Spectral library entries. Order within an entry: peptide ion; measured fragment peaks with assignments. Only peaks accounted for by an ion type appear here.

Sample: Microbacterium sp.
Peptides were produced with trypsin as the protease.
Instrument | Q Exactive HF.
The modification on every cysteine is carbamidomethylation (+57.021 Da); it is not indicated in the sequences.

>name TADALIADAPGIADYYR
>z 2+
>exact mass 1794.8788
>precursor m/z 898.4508
                mz relative abundance                Ion
          1211.573                100                y11
           954.471                 90                 y8
          1025.505                 68                 y9
          1324.643                 54                y12
          1140.530                 40                y10
           359.156                 37                 b4
           472.241                 34                 b5
           288.119                 34                 b3
           454.230                 29             b5-H2O
           175.120                 25                 y1
           501.247                 23                 y3
           173.092                 13                 b2
           187.072                 10            int. AD
           136.076                  8             imm(Y)
           171.113                  8            int. GI
           300.155                  8           int. DAL
           341.147                  7             b4-H2O
           444.244                  7                 a5
           145.098                  7                 a2
Estimated confidence: 99%

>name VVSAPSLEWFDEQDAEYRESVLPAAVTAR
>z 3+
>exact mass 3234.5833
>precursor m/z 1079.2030
                mz relative abundance                Ion
          1440.693                100     y25 2+ isotope
          1440.197                 39             y25 2+
           268.165                 37             b3-H2O
          1292.111                 35     y22 2+ isotope
          1519.728                 32     y27 2+ isotope
          1227.086                 29             y21 2+
           339.202                 25             b4-H2O
           286.176                 24                 b3
          1134.058                 23             y20 2+
           427.219                 20          int. PSLE
          1291.608                 19             y22 2+
           685.400                 16                 y7
          1003.005                 15             y18 2+
          1392.168                 15     y24 2+ isotope
          1060.517                 14             y19 2+
          1348.656                 13     y23 2+ isotope
           816.940                 12             y15 2+
          1519.231                 11             y27 2+
           280.165                 11       int. PSL-H2O
          1391.666                  7             y24 2+
           613.299                  7         int. PSLEW
           798.487                  7                 y8
           298.176                  7           int. PSL
          1632.875                  6                y15
           240.134                  6           int. PAA
          1431.689                  5         y25-NH3 2+
           357.214                  5                 b4
           716.900                  5             y13 2+
          1348.153                  5             y23 2+
          1476.209                  5     y26 2+ isotope
           258.145                  5           int. VSA
           938.484                  5             y17 2+
           329.221                  4                 a4
          1282.606                  4         y22-H2O 2+
          1432.786                  3                y13
           874.450                  3             y16 2+
           760.364                  3        int. PSLEWF
           256.129                  3           int. SAP
          1475.716                  3             y26 2+
           668.372                  2             y7-NH3
           238.120                  2       int. SAP-H2O
          1113.628                  2                y11
          1431.196                  2         y25-H2O 2+
           781.427                  2             y14 2+
Estimated confidence: 99%

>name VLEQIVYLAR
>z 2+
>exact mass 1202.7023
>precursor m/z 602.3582
                mz relative abundance                Ion
            86.097                100           imm(L/I)
           185.165                 71                 a2
           621.370                 44                 y5
           213.160                 41                 b2
           991.554                 38                 y8
           862.518                 31                 y7
           734.458                 30                 y6
           522.303                 26                 y4
           175.119                 23                 y1
           136.076                 21             imm(Y)
           240.097                 14        int. EQ-H2O
           101.071                 12             imm(Q)
           258.109                  7            int. EQ
            84.045                  7         imm(E-H2O)
           102.055                  6             imm(E)
           246.157                  6                 y2
           359.235                  5                 y3
           243.134                  4            int. LE
Estimated confidence: 99%

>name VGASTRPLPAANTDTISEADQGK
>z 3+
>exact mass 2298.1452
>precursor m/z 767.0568
                mz relative abundance                Ion
           734.332                100                 y7
           782.453                 52                 b8
          1021.581                 44                b11
           332.193                 33                 y3
           948.462                 32                 y9
           950.549                 30                b10
          1063.493                 29                y10
           847.417                 28                 y8
           518.257                 26                 y5
           204.134                 21                 y2
           447.220                 21                 y4
           315.167                 21                 b4
           647.300                 21                 y6
           216.097                 19            int. NT
          1135.620                 18                b12
           217.081                 17            int. TD
           572.314                 17                 b6
           754.454                 14                 a8
           169.096                 13            int. PA
           314.183                 12             y3-H2O
          1164.542                 12                y11
           240.135                 10           int. PAA
           354.178                  9          int. PAAN
           228.135                  8                 b3
           993.580                  8                a11
           186.088                  8            int. AN
           570.256                  7        int. PAANTD
           199.072                  7        int. TD-H2O
          1278.574                  7                y12
           171.077                  6        int. ST-H2O
           189.087                  4            int. ST
          1351.688                  4                b14
           188.104                  4         int. NT-CO
          1261.577                  4    y12-H2O isotope
          1045.474                  4            y10-H2O
           198.087                  3        int. NT-H2O
           716.329                  3             y7-H2O
          1435.718                  3            b15-NH3
           211.144                  3            int. PL
          1260.582                  3            y12-H2O
           315.130                  3           int. ADQ
          1349.606                  3                y13
           183.150                  3         int. PL-CO
Estimated confidence: 99%